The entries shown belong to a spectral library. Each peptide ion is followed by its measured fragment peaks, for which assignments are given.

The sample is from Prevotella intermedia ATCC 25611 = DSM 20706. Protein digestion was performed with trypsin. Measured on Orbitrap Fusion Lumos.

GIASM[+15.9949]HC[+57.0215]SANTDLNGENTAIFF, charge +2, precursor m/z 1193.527
"120.081","69.1" Imm-F
"143.118","23.3" a2+
"166.086","12.1" y1+
"171.113","22.2" b2+
"172.072","20.1"
"173.092","12.1"
"187.072","16.6"
"188.103","11.6"
"198.087","35.4"
"199.071","15.1"
"216.098","100.0"
"233.165","38.5"
"242.150","15.7" b3+
"261.160","21.0"
"269.125","19.0" internal ANT-H2O
"270.109","11.3"
"283.104","14.6" internal NGE-H2O
"284.088","11.0"
"286.176","13.3" internal TAI
"287.135","45.7" internal ANT
"301.115","43.9" internal NGE
"313.155","74.8" y2+
"327.131","24.2"
"366.140","12.4"
"369.178","11.8"
"384.152","27.3"
"402.163","25.6" internal ANTD
"438.161","11.9"
"455.188","18.4"
"456.172","13.1"
"473.200","14.9"
"481.169","16.9"
"498.195","17.7"
"516.205","17.7"
"549.279","15.5" b6-CH4SO+
"570.214","24.5"
"585.280","12.7" a6+
"594.252","11.4"
"603.204","12.0"
"613.277","26.3" b6+
"631.252","30.6" b12++
"690.236","13.6"
"709.309","24.5" b7-CH4SO+
"727.297","12.5"
"736.309","12.1" b14-NH3++
"745.313","12.6" a7+
"761.274","13.8"
"773.315","43.2" b7+
"773.828","18.9"
"786.284","16.2"
"796.341","13.3" b8-CH4SO+
"798.331","12.8"
"804.278","11.2"
"811.323","11.3"
"829.335","22.0" b16-NH3++
"842.333","14.4" b8-H2O+
"843.325","12.1"
"851.834","12.1"
"860.341","37.2" b8+
"865.356","12.6"
"867.377","29.6" b9-CH4SO+
"875.315","17.2"
"877.347","11.1"
"895.873","12.4"
"900.518","19.9"
"903.381","13.6" a9+
"913.373","21.6" b9-H2O+
"919.369","15.3"
"927.385","13.7"
"927.878","27.3"
"931.378","45.3" b9+
"936.390","20.3" b18-H2O++
"949.401","11.0"
"963.400","11.7"
"981.423","31.0" b10-CH4SO+
"1013.418","11.8"
"1020.353","14.8"
"1027.395","12.9"
"1045.421","56.3" b10+
"1082.469","13.0" b11-CH4SO+
"1091.390","26.6"
"1128.463","13.2" b11-H2O+
"1146.468","28.9" b11+
"1197.498","46.9" b12-CH4SO+
"1199.478","10.9"
"1204.474","17.1"
"1243.486","13.5" b12-H2O+
"1244.472","14.9" b12-NH3+
"1261.496","73.0" b12+
"1310.580","32.2" b13-CH4SO+
"1318.518","12.3"
"1346.574","14.6"
"1374.581","50.1" b13+
"1407.605","11.2"
"1424.620","24.7" b14-CH4SO+
"1471.597","13.6" b14-NH3+
"1488.621","48.0" b14+
"1593.666","11.5"
"1610.687","16.7" b16-CH4SO+
"1674.691","19.4" b16+
Match probability: 90%
Other possibilities: GIASMH[+15.9949]C[+57.0215]SANTDLNGENTAIFF (5%)

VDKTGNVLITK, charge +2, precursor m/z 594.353
"86.096","12.8" Imm-L/I
"101.107","3.0" Imm-K
"102.055","4.7"
"110.071","7.2"
"120.080","12.0"
"129.102","100.0" y1-H2O+
"130.086","13.1" y1-NH3+
"136.075","7.1"
"141.102","2.0"
"143.118","2.7"
"147.113","25.3" y1+
"158.093","2.1"
"159.076","2.5" internal TG
"169.060","2.0"
"169.097","5.9"
"171.112","2.0"
"175.119","9.7"
"185.092","2.2"
"186.087","3.0"
"187.071","2.2"
"187.107","10.2" a2+
"187.143","2.1" internal IT-CO
"201.123","3.0"
"204.134","2.0"
"209.092","3.0"
"211.181","2.2"
"212.139","2.9"
"215.102","7.1" b2+
"215.139","5.1" internal IT
"226.119","18.2"
"227.102","3.6"
"230.150","11.1" y2-H2O+
"234.145","3.5"
"235.144","2.3"
"240.134","3.9"
"244.129","19.1" internal DK
"248.161","41.2" y2+
"249.124","6.0"
"258.144","2.9"
"260.197","2.2"
"271.140","4.7" internal GNV
"283.141","2.2"
"343.198","2.6" b3+
"344.194","2.4"
"345.178","2.9" internal DKT
"361.245","13.1" y3+
"372.188","3.8" internal TGNV
"384.224","4.9" internal GNVL
"406.221","2.6"
"408.226","2.5"
"427.230","2.4"
"444.213","2.2"
"444.246","8.3" b4+
"455.240","2.1"
"467.261","3.3"
"468.245","3.6"
"474.329","9.2" y4+
"478.301","6.0" y9-H2O++
"478.795","7.3" y9-NH3++
"485.272","8.4"
"487.307","28.8" y9++
"492.297","2.1"
"497.308","3.4"
"535.815","7.4" y10-H2O++
"543.255","2.2"
"544.820","23.0" y10++
"584.311","2.4"
"584.792","6.5"
"585.349","7.6" p-H2O++
"586.305","2.6"
"598.356","6.1"
"613.369","3.1"
"615.308","3.6" b6+
"652.333","2.8"
"687.438","3.6" y6+
"697.362","2.3"
"709.428","3.1"
"714.380","8.5" b7+
"726.453","9.3" y7-H2O+
"728.392","3.2"
"744.462","28.6" y7+
"745.385","2.0"
"809.452","2.9" b8-H2O+
"810.442","2.8" b8-NH3+
"811.132","2.1"
"813.440","2.9"
"814.438","4.9"
"827.490","7.3"
"828.476","3.1" y8-NH3+
"841.476","2.6"
"845.510","56.0" y8+
"875.439","2.6"
"909.469","6.5"
"925.692","2.2"
"940.550","3.9" b9+
"946.463","2.3"
"950.455","6.1"
"955.595","3.0" y9-H2O+
"973.605","7.8" y9+
"1088.636","5.2" y10+
Match probability: 99%

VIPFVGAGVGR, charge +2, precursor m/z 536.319
"84.081","1.4"
"86.094","1.5"
"86.097","21.7" Imm-L/I
"110.072","2.3"
"120.081","4.4" Imm-F
"129.103","4.3"
"130.087","1.2"
"136.077","2.5"
"147.114","2.2"
"158.093","1.2" y1-NH3+
"169.135","1.7"
"175.120","5.2" y1+
"185.151","1.8"
"185.156","2.5"
"185.166","49.9" a2+
"197.130","1.6"
"201.125","1.2"
"213.161","12.8" b2+
"217.117","1.8"
"217.122","3.0"
"217.135","61.6" internal PF-CO
"219.151","2.9" internal FV-CO
"232.142","1.9" y2+
"245.109","2.2"
"245.115","3.1"
"245.130","66.7" internal PF
"247.146","1.7" internal FV
"257.163","1.4"
"276.157","1.1"
"285.158","1.2" internal VGAG
"316.205","1.3"
"344.200","15.4" internal PFV
"381.720","1.5" y8++
"388.233","10.2" y4+
"401.221","3.1" internal PFVG
"421.241","1.5"
"430.194","1.8"
"430.210","1.8"
"430.247","56.7" y9++
"443.268","1.1"
"444.265","2.1"
"459.271","8.3" y5+
"472.259","2.6" internal PFVGA
"486.790","1.5" y10++
"499.267","1.9" y6-NH3+
"516.224","2.5"
"516.293","79.3" y6+
"615.363","100.0" y7+
"628.349","1.2"
"648.389","3.0"
"762.432","44.6" y8+
"842.462","2.1" y9-NH3+
"844.507","1.3"
"859.485","90.6" y9+
Match probability: 99%